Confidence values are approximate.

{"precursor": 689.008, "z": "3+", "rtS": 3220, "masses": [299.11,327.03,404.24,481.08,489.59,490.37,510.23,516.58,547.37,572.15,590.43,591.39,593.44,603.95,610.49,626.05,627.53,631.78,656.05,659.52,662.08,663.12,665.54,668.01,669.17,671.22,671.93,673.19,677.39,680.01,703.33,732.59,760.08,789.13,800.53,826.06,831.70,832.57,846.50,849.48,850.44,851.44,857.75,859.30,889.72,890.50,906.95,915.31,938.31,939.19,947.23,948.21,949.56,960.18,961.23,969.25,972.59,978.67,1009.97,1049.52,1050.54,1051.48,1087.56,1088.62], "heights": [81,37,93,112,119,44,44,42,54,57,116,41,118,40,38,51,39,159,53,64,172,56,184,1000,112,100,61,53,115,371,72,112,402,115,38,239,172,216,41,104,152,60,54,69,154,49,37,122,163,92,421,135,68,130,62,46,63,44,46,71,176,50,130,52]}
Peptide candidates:
1) ATDNSIKEIDQM(ox)IADKEK, 99%
PTMs: oxidation on M12
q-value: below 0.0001
Protein: Ribosome-recycling factor (frr, A6QGF9)
Location: 162-179
Precursor neutral mass: 2064.002 Da
Residues the ladder does not order: N4-S5, A14-D15, K16-E17
Fragment assignments:
y3	404.24
y9++	547.37
y5	590.43
y5 M+1	591.39
y15+++	593.44
y10++	603.95
y16+++	631.78
y17+++	665.54
y11++	668.01
y6	703.33
y12++	732.59
y13++	789.13
b15++	831.70
y14++ or y7-H2O	832.57
y7	850.44
y7 M+1	851.44
y15++	889.72
y16++	947.23
b17++	960.18
b9	972.59
y8	978.67
b10	1087.56
b10 M+1	1088.62

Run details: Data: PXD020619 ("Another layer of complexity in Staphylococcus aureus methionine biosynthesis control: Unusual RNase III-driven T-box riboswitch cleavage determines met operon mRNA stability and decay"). Sample organism: Staphylococcus aureus subsp. aureus str. Newman. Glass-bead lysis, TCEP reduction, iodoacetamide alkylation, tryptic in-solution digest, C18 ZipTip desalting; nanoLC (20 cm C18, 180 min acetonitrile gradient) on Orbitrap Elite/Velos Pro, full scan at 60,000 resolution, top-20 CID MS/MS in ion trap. Conditions of this sample: strain: Newman; material: cells; medium: chemically defined medium without methionine; treatment: methionine addition after methionine deprivation; dose: 10 mM methionine; time: 60 min after methionine addition; method: Orbitrap Elite, label-free. Digestion was done with trypsin. Tandem mass spectra were obtained by CID. The fragment scans are low resolution (about ±0.5 m/z).